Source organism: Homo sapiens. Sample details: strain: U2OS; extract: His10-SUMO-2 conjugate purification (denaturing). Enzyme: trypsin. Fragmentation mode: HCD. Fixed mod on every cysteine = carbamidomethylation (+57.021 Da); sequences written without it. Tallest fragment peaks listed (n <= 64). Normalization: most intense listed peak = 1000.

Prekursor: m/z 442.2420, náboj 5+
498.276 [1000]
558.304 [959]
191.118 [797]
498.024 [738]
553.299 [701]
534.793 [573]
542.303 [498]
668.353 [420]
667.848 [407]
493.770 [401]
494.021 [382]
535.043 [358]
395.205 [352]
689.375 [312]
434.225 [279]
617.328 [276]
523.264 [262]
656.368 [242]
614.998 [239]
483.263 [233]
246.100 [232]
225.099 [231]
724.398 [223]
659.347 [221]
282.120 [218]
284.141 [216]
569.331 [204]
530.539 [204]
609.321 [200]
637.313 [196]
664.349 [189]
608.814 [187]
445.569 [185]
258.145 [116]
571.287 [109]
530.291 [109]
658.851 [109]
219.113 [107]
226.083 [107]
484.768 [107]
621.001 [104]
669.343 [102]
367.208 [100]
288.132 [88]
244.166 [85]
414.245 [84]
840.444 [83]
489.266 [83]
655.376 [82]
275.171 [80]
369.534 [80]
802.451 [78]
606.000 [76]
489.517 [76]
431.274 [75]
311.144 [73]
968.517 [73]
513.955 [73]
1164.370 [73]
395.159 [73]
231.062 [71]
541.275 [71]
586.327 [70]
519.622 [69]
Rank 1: AFIRGSQLTQHQRIHTGEK [probable]
Mods: none; Formula: C95H155N33O28; Error: +0.8 ppm; Explained intensity: 33%; Protein's organism: Homo sapiens; Observed mass: 2206.174 Da; Residues whose order the peaks leave open: A1-F2, I3-Q7, Q12-I14, T16-K19
Fragment assignments: 191.118: a2, 219.113: b2, 258.145: y2-H2O, 414.245: int(IRGS), 434.225: y4, 445.569: y11+++, 483.263: y12+++, 484.768: y8++, 553.299: y9++, 571.287: y5, 608.814: y10-NH3++, 609.321: y10-NH3++ M+1, 617.328: y10++, 658.851: y11-H2O++, 659.347: y11-NH3++, 667.848: y11++, 668.353: y11++ M+1, 724.398: y12++, 968.517: y8